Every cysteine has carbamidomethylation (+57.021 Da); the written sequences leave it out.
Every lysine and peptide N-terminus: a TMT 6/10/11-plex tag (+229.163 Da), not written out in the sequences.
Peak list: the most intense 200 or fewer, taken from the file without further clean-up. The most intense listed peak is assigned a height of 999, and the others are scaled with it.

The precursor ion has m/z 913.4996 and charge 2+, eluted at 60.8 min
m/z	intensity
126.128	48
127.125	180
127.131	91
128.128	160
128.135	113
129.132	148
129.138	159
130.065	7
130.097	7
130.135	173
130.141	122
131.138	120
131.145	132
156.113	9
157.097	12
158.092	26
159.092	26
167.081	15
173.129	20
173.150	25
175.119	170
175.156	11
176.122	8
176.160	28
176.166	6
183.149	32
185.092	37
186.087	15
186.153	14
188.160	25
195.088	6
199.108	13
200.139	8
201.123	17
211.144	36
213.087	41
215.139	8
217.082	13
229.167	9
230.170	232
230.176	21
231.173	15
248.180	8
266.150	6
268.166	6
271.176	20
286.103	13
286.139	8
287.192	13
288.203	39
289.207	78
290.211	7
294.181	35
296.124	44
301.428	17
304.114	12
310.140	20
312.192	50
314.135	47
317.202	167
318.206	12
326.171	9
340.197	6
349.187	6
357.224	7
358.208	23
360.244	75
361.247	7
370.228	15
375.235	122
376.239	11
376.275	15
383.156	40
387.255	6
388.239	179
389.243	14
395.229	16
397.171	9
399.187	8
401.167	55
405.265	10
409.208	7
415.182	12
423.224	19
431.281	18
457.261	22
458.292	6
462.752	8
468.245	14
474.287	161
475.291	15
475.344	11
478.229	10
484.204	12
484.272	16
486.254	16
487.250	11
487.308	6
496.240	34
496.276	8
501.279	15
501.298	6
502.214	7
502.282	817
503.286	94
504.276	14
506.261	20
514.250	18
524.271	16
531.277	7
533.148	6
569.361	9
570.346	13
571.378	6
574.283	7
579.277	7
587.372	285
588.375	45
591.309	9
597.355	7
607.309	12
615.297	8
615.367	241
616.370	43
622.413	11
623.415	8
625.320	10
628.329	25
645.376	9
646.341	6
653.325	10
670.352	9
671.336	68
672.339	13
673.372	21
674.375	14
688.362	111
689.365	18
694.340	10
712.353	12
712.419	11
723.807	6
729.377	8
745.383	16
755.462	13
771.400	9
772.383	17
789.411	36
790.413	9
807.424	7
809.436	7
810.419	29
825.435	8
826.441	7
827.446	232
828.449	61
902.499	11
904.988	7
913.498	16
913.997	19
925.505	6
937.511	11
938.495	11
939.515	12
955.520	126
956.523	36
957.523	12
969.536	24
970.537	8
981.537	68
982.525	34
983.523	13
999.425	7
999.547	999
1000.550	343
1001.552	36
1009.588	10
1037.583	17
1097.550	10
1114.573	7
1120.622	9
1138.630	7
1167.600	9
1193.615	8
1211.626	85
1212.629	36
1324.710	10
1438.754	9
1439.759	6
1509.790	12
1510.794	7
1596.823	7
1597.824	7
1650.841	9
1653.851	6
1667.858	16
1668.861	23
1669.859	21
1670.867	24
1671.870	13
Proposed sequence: SANIPDPLTPSESIR [99%]
Formula: C76[13C]4H133N20[15N]O27 | Mass error: +3.4 ppm | Matched intensity: 86% | Bond coverage: 14 of 14 | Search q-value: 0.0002 | Protein match: Dedicator of cytokinesis protein 10 (Dock10, Q8BZN6) | Neutral mass: 1824.985 Da | Order not fixed by the main ion series: none
Peak assignments:
reporter ion	126.128
reporter ion	127.125
reporter ion	127.131
reporter ion	128.128
reporter ion	128.135
reporter ion	129.132
reporter ion	129.138
reporter ion	130.135
reporter ion	130.141
reporter ion	131.138
reporter ion	131.145
internal-PS-CO	157.097
y1-NH3	158.092
internal-PS-H2O	167.081
internal-SI-CO	173.129
y1	175.119
y1 M+1	176.122
internal-IP-CO	183.149
internal-PS	185.092
internal-AN	186.087
internal-TP	199.108
internal-SI	201.123
internal-IP	211.144
internal-PD	213.087
internal-LT	215.139
internal-SE	217.082
cleaved tag	230.170
cleaved tag M+1	231.173
y2-NH3	271.176
internal-SES-H2O	286.103
internal-TPS	286.139
y2	288.203
a1	289.207
a1 M+1	290.211
internal-PLT-H2O	294.181
internal-PSE-H2O	296.124
internal-SES	304.114
internal-PDP	310.140
internal-PLT	312.192
internal-PSE	314.135
b1	317.202
b1 M+1	318.206
internal-IPD	326.171
y3-H2O	357.224
y3-NH3	358.208
a2	360.244
a2 M+1	361.247
b2-H2O	370.228
y3	375.235
y3 M+1	376.239
b2	388.239
b2 M+1	389.243
internal-PSES	401.167
internal-TPSE	415.182
internal-IPDP	423.224
a3	474.287
a3 M+1	475.291
b3-H2O	484.272
y4-NH3	487.250
internal-PLTPS	496.276
b3	502.282
b3 M+1	503.286
y4	504.276
internal-PSESI	514.250
internal-PDPLT	524.271
y5-NH3	574.283
a4	587.372
a4 M+1	588.375
y5	591.309
b4-H2O	597.355
b4	615.367
b4 M+1	616.370
internal-PLTPSE	625.320
y6-H2O	670.352
y6-NH3	671.336
y6-NH3 M+1	672.339
y6	688.362
y6 M+1	689.365
b5	712.419
y7-H2O	771.400
y7-NH3	772.383
y7	789.411
y7 M+1	790.413
b6-H2O	809.436
b6-NH3	810.419
b6	827.446
b6 M+1	828.449
y8	902.499
precursor-NH3++	904.988
precursor++	913.498
precursor++ M+1	913.997
y9-H2O	981.537
y9-NH3	982.525
y9-NH3 M+1	983.523
y9	999.547
y9 M+1	1000.550
y9 M+2	1001.552
a8	1009.588
b8	1037.583
y10-NH3	1097.550
y10	1114.573
b9-H2O	1120.622
b9	1138.630
y11-H2O	1193.615
y11	1211.626
y11 M+1	1212.629
y12	1324.710
y13	1438.754
y13 M+1	1439.759
y14	1509.790
y14 M+1	1510.794

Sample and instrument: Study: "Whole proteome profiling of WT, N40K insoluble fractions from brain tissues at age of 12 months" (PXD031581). The biological material was derived from Mus musculus. Recorded for this sample: run type: fraction series; material: hippocampus; time: 12 months of age; extract: RIPA-insoluble fraction (8 M urea, 2% SDS); tmt mix: wild type and N40K transgenic; fraction: 35. Proteins were digested with trypsin. Fragmentation by HCD; spectra measured on Q Exactive HF.